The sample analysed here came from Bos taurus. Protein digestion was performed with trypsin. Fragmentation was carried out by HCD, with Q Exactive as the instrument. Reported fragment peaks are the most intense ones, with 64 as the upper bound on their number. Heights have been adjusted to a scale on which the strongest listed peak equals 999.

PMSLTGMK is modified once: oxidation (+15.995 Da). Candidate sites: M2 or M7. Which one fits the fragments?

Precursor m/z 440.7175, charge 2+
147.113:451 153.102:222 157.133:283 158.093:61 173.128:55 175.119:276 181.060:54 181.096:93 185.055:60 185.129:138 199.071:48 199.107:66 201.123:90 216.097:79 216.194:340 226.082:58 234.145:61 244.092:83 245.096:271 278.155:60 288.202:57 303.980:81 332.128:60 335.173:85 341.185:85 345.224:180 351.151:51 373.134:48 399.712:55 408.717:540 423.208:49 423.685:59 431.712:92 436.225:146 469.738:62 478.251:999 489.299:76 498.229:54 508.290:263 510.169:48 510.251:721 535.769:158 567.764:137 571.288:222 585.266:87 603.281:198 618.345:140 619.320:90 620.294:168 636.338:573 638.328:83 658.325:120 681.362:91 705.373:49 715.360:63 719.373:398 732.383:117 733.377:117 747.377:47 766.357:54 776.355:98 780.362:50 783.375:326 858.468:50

Modification site M2, peptide PM[Oxidation]SLTGMK. Ion evidence (b2 at 245.096, b6 at 603.281 and y6 at 636.338) fits M2, not M7.

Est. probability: 99%
Fragment ions:
  147.113 y1
  181.096 b2-CH4SO
  245.096 b2
  278.155 y2
  332.128 b3
  335.173 y3
  408.717 parent-CH4SO²⁺
  431.712 parent-H2O²⁺
  436.225 y4
  585.266 b6-H2O
  603.281 b6
  619.320 y6-NH3
  636.338 y6
  719.373 y7-CH4SO
  766.357 y7-NH3
  783.375 y7